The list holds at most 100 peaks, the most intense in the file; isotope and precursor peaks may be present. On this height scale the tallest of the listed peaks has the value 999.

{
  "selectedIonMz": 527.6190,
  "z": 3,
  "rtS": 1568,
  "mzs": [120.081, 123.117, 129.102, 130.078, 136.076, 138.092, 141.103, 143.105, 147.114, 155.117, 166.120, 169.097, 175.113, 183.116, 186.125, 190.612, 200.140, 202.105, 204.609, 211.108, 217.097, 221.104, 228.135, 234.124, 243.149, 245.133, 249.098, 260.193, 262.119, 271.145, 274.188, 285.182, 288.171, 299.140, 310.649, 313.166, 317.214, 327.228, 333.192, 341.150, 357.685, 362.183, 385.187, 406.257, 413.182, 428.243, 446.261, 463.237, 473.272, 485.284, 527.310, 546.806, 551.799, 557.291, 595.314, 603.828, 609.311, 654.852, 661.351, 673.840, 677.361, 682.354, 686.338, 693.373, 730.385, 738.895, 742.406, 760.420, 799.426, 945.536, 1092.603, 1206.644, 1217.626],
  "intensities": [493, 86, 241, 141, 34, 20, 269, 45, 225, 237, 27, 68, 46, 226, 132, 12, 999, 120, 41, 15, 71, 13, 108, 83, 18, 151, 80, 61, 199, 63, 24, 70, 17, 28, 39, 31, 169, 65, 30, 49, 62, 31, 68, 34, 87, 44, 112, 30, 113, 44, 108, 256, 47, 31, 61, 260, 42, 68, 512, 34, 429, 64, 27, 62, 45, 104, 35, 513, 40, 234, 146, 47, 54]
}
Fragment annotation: F immonium = 120.081; y1-H2O = 129.102; y1 = 147.114; a2 = 200.140; b2-NH3 = 211.108; b2 = 228.135; int(FN-CO) = 234.124; int(FN) = 262.119; y3 = 317.214; int(FK[Carbamidomethyl]) = 333.192; y4 = 446.261; y8²⁺ = 473.272; y9²⁺ = 546.806; y5-NH3 = 557.291; y10-NH3²⁺ = 595.314; y10²⁺ = 603.828; y6 = 661.351; y11²⁺ = 677.361; y7-H2O = 742.406; y7 = 760.420; y8 = 945.536; y9 = 1092.603; y10 = 1206.644
Proposed peptide: NIFNFK[Carbamidomethyl]VSQEGLK, high, 90%
Modifications: carbamidomethylation on K6
Calculated monoisotopic mass: 1579.8358 Da
Precursor error: -0.4 ppm
Matched intensity: 61%
Bonds covered: 9 of 12
Protein's organism: Homo sapiens

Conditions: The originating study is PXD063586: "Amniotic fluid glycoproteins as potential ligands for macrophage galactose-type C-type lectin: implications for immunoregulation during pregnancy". This sample is of Homo sapiens origin. Sample conditions: material: amniotic fluid. The digest was prepared with trypsin. Note that the instrument was Orbitrap Exploris 480.